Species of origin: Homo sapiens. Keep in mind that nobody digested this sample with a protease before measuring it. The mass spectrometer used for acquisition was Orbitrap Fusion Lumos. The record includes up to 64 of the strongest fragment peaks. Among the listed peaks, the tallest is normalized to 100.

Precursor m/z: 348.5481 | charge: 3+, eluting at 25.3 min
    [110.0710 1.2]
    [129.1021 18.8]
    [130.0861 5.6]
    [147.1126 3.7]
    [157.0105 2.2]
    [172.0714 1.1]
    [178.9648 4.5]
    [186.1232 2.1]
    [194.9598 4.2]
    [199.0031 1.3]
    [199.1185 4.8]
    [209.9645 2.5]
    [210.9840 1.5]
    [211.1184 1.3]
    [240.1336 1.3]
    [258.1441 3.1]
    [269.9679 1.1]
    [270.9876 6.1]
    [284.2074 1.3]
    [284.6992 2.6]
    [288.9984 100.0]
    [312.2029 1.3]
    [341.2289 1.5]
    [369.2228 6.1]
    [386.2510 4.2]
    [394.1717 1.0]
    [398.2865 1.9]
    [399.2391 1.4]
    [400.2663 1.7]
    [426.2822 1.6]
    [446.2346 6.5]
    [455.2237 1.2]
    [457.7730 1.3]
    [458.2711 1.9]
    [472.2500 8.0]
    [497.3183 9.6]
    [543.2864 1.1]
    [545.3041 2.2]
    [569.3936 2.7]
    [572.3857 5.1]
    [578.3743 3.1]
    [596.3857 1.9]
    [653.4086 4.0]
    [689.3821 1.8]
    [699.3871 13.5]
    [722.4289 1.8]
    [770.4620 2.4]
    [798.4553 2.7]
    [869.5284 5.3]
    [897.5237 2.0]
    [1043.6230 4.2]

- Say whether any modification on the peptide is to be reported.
  No reportable modification.

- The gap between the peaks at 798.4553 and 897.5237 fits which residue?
  Gap of 99.0684 observed, consistent with residue mass 99.0684 for valine (V).

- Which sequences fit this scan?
  RISDARVVK (prob. 99%)

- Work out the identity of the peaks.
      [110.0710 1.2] [unassigned]
    [129.1021 18.8] [y1-H2O+]
    [130.0861 5.6] [y1-NH3+]
    [147.1126 3.7] [y1+]
    [157.0105 2.2] [unassigned]
    [172.0714 1.1] [unassigned]
    [178.9648 4.5] [unassigned]
    [186.1232 2.1] [unassigned]
    [194.9598 4.2] [unassigned]
    [199.0031 1.3] [unassigned]
    [199.1185 4.8] [unassigned]
    [209.9645 2.5] [unassigned]
    [210.9840 1.5] [unassigned]
    [211.1184 1.3] [unassigned]
    [240.1336 1.3] [unassigned]
    [258.1441 3.1] [unassigned]
    [269.9679 1.1] [unassigned]
    [270.9876 6.1] [unassigned]
    [284.2074 1.3] [unassigned]
    [284.6992 2.6] [unassigned]
    [288.9984 100.0] [unassigned]
    [312.2029 1.3] [unassigned]
    [341.2289 1.5] [unassigned]
    [369.2228 6.1] [unassigned]
    [386.2510 4.2] [unassigned]
    [394.1717 1.0] [unassigned]
    [398.2865 1.9] [unassigned]
    [399.2391 1.4] [unassigned]
    [400.2663 1.7] [unassigned]
    [426.2822 1.6] [unassigned]
    [446.2346 6.5] [unassigned]
    [455.2237 1.2] [b4-NH3+]
    [457.7730 1.3] [unassigned]
    [458.2711 1.9] [unassigned]
    [472.2500 8.0] [b4+]
    [497.3183 9.6] [unassigned]
    [543.2864 1.1] [b5+]
    [545.3041 2.2] [unassigned]
    [569.3936 2.7] [unassigned]
    [572.3857 5.1] [y5+]
    [578.3743 3.1] [unassigned]
    [596.3857 1.9] [unassigned]
    [653.4086 4.0] [unassigned]
    [689.3821 1.8] [unassigned]
    [699.3871 13.5] [b6+]
    [722.4289 1.8] [unassigned]
    [770.4620 2.4] [a7+]
    [798.4553 2.7] [b7+]
    [869.5284 5.3] [a8+]
    [897.5237 2.0] [b8+]
    [1043.6230 4.2] [precursor+]